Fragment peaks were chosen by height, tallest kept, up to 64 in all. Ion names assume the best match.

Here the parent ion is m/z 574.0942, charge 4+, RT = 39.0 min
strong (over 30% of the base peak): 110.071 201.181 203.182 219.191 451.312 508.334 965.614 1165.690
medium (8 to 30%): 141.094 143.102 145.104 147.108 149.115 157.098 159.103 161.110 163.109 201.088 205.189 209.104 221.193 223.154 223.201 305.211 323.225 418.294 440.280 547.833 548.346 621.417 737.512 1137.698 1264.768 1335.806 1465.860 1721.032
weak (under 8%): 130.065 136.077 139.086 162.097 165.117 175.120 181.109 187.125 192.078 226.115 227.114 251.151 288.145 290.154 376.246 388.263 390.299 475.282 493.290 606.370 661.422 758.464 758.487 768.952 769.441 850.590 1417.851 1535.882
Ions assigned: y1+ +K[+304.2054] at 451.312; y2+ +G at 508.334; y3+ +L at 621.417; y4+ +H at 758.487; b1+ +[+304.2054]-K[+304.2054] at 737.512; b2+ +L at 850.590; b3+ +D at 965.614; b4++ +E at 547.833; b5+ +A at 1165.690; b6+ +V at 1264.768; b7+ +A at 1335.806; b9+ +EA at 1535.882; a5+ at 1137.698; Imm-H at 110.071; cleaved tag at 305.211
Best match: [+304.2054]-K[+304.2054]LDEAVAEAHLGK[+304.2054]
Confidence: 0.99
Other candidates: none close
Molecular formula: C81[13C]21H173N26[15N]3O29 | Calculated monoisotopic mass: 2292.3570 Da | Share of listed intensity explained: 38% | Bonds covered: 11 of 12 | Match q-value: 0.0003 | Protein match: Adenosylhomocysteinase (AHCY, P23526) | Location: 389-401 | Measured neutral mass: 2292.348 Da

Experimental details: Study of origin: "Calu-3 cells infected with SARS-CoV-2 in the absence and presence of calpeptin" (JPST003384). Taxonomy: Homo sapiens. Sample details: strain: Calu-3; material: cells. Proteins were cut into peptides with trypsin. The spectra were recorded on TripleTOF 5600.